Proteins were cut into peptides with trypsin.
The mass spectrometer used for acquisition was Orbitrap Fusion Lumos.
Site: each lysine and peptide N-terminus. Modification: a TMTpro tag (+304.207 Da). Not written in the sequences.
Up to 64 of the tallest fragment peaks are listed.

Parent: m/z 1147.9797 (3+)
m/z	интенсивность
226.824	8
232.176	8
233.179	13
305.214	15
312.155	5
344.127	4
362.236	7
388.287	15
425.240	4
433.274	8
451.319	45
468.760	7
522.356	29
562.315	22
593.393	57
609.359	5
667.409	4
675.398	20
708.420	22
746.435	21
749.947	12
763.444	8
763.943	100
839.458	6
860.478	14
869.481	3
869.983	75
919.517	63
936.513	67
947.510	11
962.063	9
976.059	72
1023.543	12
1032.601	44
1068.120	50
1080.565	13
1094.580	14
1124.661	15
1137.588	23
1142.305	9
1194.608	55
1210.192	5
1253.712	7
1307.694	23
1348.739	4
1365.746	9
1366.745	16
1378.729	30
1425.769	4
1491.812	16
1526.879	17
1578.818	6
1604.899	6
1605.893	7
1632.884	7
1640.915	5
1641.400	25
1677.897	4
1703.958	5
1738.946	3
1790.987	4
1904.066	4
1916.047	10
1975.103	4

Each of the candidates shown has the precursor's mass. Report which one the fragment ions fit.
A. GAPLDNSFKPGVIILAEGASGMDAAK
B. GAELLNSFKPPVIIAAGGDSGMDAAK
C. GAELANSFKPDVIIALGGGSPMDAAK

Answer C: GAELANSFKPDVIIALGGGSPMDAAK.

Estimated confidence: firm, 99%
Peak labels:
451.319,y1 +K
522.356,y2 +A
593.393,y3 +A
708.420,y4 +D
839.458,y5 +M
936.513,y6 +P
468.760,y6(2+)
1023.543,y7 +S
1080.565,y8 +G
1137.588,y9 +G
1194.608,y10 +G
1307.694,y11 +L
1378.729,y12 +A
1491.812,y13 +I
1604.899,y14 +I
1703.958,y15 +V
1916.047,y17 +PD
1348.739,y21(2+)
362.236,b1 +G
433.274,b2 +A
562.315,b3 +E
675.398,b4 +L
746.435,b5 +A
860.478,b6 +N
947.510,b7 +S
1094.580,b8 +F
1526.879,b9 +K
763.943,b9(2+)
1738.946,b11 +PD
869.983,b11(2+)
919.517,b12(2+) +V
976.059,b13(2+) +I
1032.601,b14(2+) +I
1068.120,b15(2+) +A
1124.661,b16(2+) +L
1210.192,b19(2+) +GGG
1253.712,b20(2+) +S
1142.305,precursor-NH3(3+)
312.155,int. PDV
344.127,int. PMD
425.240,int. PDVI
609.359,int. PDVIIA
667.409,int. SFK
305.214,cleaved tag
1605.893,y14+i